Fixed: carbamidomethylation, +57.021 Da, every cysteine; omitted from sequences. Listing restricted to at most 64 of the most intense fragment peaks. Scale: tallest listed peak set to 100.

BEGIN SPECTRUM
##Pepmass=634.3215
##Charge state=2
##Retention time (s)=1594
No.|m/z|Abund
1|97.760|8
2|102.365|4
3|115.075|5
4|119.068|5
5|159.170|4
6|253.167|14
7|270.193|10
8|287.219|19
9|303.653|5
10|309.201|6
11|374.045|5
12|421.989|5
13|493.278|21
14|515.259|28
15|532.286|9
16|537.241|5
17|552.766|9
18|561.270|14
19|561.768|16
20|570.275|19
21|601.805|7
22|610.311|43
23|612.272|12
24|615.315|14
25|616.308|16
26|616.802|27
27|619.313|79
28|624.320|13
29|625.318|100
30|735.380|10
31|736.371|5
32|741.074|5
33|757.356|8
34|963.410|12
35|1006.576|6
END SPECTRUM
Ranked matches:
#1 RLMMSKENMK | 90%
Monoisotopic mass: 1266.6247 Da | Error: +3.0 ppm | Bonds covered: 4 of 9 | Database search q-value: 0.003
Interpreted peaks:
* 736.371 = y_6
* 270.193 = b_2
* 619.313 = b_5
* 561.270 = b_9++
* 253.167 = b_2-NH3
* 625.318 = prec-H2O++
* 561.768 = b_9++ M+1

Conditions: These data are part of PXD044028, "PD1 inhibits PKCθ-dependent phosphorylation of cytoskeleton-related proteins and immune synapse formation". Material from Homo sapiens was analysed. The sample: material: primary CD4 T cells; extract: anti-PKCθ immunoprecipitation. The peptides result from digestion with trypsin.